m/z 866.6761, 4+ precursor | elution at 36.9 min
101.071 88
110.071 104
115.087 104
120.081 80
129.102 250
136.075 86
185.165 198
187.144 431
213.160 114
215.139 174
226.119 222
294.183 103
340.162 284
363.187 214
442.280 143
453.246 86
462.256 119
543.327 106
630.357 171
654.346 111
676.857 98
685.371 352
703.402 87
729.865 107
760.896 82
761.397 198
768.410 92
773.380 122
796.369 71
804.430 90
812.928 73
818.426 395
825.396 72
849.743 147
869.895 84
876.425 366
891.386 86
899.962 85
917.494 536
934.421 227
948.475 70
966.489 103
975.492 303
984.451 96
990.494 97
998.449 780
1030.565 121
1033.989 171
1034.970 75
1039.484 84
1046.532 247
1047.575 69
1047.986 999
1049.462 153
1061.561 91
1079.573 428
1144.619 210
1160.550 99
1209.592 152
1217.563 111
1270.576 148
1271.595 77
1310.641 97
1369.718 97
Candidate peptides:
* TLSSGRASYSMEPSHFEQVPQNLVDQIVSEK - fairly confident
Theoretical neutral mass: 3462.6725 Da
Intensity explained: 62%
Bonds covered: 14 of 30
Order not fixed by the main ion series: T1-L2, S3-E12, P13-H15, P20-Q21, Q26-I27, S29-K31
What each peak is:
y3	363.19
y4	462.26
y6	703.40
y7	818.43
y8	917.49
y9	1030.57
y10	1144.62
y12	1369.72
y12^2	685.37
b2	215.14
b12	1270.58
b15^2	796.37
b16^2	869.90
b17^2	934.42
b18^2	998.45
b19^2	1047.99
b21^2	1160.55
b22^2	1217.56
b23^3	849.74
y1-H2O	129.10
y12-NH3^2	676.86
b19-NH3^2	1039.48
a2	187.14
LV-CO internal	185.17
LV internal	213.16
PQ internal	226.12
PQN internal	340.16
QVPQ internal	453.25
Q immonium	101.07
H immonium	110.07
F immonium	120.08
Y immonium	136.08

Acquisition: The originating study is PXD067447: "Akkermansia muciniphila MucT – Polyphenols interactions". The material is from Akkermansia muciniphila ATCC BAA-835. Sample conditions: strain: MucT (ATCC BAA-835); material: cells; medium: basal medium; treatment: vehicle control; time: 21 h. enzyme=trypsin. Spectra were acquired by HCD fragmentation; the instrument was Orbitrap Exploris 480.